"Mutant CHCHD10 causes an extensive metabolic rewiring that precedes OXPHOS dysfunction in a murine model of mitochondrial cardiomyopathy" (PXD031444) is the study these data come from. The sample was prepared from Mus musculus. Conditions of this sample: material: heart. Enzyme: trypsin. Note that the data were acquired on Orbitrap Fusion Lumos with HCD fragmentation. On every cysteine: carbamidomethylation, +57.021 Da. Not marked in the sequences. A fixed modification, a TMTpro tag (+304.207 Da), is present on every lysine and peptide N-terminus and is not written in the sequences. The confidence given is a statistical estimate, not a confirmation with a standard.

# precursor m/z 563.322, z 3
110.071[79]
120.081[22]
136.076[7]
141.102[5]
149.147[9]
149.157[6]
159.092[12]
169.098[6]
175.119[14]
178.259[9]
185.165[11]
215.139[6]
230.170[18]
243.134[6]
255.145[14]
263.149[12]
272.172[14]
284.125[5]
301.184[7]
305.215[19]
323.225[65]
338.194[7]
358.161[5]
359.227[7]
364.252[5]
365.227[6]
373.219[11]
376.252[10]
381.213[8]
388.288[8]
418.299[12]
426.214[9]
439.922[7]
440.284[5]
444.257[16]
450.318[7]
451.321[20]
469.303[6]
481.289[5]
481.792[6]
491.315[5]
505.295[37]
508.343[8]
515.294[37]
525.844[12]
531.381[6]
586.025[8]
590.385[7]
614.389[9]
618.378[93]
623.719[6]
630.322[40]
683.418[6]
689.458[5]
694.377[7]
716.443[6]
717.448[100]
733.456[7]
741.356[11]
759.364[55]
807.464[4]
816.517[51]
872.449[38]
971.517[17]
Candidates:
1. AELVVIEDAATPR 99%
Elemental formula: C68[13C]7H127N17[15N]2O24
From protein: Paralemmin-1 (Palm, Q9Z0P4)
Position in protein: 325-337
Taxon: Mus musculus
Stretches of unproven order: none
Peaks accounted for:
y1	175.119
y2	272.172
y3	373.219
y4	444.257
y5	515.294
y6	630.322
y7	759.364
y8	872.449
y9	971.517
b1	376.252
b2	505.295
b3	618.378
b4	717.448
b5	816.517
y2-NH3	255.145
y7-H2O	741.356
a3	590.385
int(EL-CO)	215.139
int(EL)	243.134
int(IED)	358.161
tag ion	305.215